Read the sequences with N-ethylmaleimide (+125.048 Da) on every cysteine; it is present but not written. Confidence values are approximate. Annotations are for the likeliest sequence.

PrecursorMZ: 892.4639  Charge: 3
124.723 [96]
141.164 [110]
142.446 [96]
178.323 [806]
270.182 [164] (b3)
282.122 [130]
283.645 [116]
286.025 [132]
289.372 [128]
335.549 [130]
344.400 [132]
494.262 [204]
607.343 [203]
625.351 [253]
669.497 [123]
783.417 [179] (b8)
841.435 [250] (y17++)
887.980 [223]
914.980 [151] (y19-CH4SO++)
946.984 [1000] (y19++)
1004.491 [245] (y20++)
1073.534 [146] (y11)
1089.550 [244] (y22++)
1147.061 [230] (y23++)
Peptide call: LGVLDGIDPNPNNIVAAGVLHM(ox)SSAGK [90%]
Modifications: oxidation on M22 | Monoisotopic mass: 2674.3749 Da | Share of listed intensity explained: 48% | Observed mass: 2674.370 Da | Order not fixed by the main ion series: L1-V3, G6-I7, P9-N10, P11-A16, A17-K27

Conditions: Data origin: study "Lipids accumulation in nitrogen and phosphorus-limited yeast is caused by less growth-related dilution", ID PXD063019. Species in the dataset: Yarrowia lipolytica and Rhodotorula toruloides. Conditions of this sample: strain: IFO0880; material: cells; method: label-free data-dependent acquisition, Orbitrap Fusion Lumos. The protein sample was treated with trypsin for digestion. Fragmented using HCD.